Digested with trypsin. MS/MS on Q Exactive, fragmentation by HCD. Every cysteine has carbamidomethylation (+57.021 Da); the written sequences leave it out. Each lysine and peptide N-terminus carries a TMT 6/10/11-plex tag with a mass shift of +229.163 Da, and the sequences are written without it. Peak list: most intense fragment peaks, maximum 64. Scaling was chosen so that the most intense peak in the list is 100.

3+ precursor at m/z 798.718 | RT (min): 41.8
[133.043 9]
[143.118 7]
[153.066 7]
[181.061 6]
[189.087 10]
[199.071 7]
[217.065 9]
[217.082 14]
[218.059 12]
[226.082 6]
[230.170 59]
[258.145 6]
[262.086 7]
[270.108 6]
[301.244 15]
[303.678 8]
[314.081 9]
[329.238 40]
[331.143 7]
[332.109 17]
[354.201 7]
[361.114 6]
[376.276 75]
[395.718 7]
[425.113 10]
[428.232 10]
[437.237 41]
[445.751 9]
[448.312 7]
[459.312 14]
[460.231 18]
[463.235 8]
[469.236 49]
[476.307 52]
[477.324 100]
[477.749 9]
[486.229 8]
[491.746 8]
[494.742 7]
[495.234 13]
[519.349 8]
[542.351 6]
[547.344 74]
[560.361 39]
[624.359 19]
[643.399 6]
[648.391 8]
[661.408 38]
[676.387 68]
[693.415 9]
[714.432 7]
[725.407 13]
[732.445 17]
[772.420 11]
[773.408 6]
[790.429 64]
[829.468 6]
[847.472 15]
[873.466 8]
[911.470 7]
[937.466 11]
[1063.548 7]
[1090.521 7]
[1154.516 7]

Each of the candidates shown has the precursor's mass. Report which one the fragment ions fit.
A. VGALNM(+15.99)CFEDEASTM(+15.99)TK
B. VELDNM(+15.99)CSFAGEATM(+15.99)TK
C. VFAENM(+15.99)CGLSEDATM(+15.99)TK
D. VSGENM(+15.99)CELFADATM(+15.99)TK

Final answer: C, VFAENM(+15.99)CGLSEDATM(+15.99)TK. Counting the matched b and y ions gives 5 for A, 5 for B, 12 for C and 6 for D.

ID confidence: 0.99
Ion assignments: 133.043 C(cam) immonium; 189.087 internal SE-CO; 199.071 internal SE-H2O; 217.082 internal SE; 218.059 internal CG; 230.170 tag ion; 258.145 internal GLS; 262.086 internal NM(+15.99); 301.244 a1; 303.678 y3-H2O^2+; 329.238 b1; 331.143 internal CGL; 332.109 internal SED; 354.201 y4-H2O^2+; 376.276 y1; 448.312 a2; 459.312 y2-H2O; 476.307 b2; 477.324 y2; 519.349 a3; 547.344 b3; 560.361 y3-CH4SO; 624.359 y3; 648.391 a4; 661.408 y4-CH4SO; 676.387 b4; 725.407 y4; 732.445 y5-CH4SO; 772.420 b5-H2O; 773.408 b5-NH3; 790.429 b5; 847.472 y6-CH4SO; 873.466 b6-CH4SO; 911.470 y6; 937.466 b6; 1063.548 y8-CH4SO; 1090.521 b8-CH4SO; 1154.516 b8